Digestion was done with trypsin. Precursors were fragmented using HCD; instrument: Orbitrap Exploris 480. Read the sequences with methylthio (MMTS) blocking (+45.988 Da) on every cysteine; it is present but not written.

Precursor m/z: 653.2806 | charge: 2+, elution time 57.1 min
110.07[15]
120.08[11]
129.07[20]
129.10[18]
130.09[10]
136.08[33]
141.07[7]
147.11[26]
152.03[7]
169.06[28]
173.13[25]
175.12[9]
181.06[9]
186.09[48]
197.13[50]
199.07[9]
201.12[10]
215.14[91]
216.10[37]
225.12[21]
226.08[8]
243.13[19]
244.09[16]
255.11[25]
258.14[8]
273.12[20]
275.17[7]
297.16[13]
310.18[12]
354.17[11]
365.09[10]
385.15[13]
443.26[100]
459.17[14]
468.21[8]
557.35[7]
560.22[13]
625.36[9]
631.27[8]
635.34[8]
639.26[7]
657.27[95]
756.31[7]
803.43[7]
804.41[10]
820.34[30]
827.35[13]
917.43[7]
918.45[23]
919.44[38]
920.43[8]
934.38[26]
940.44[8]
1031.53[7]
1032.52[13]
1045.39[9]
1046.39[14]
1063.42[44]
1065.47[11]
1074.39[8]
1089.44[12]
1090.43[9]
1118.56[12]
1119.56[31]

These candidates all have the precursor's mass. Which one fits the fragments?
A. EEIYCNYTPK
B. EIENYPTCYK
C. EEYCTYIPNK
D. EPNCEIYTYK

EIENYPTCYK, candidate B.

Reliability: 99%
Assignments:
m/z 147.11: y1
m/z 310.18: y2
m/z 459.17: y3
m/z 560.22: y4
m/z 657.27: y5
m/z 820.34: y6
m/z 934.38: y7
m/z 1063.42: y8
m/z 243.13: b2
m/z 129.10: y1-H2O
m/z 130.09: y1-NH3
m/z 639.26: y5-H2O
m/z 1046.39: y8-NH3
m/z 225.12: b2-H2O
m/z 354.17: b3-H2O
m/z 468.21: b4-H2O
m/z 631.27: b5-H2O
m/z 215.14: a2
m/z 136.08: immonium Y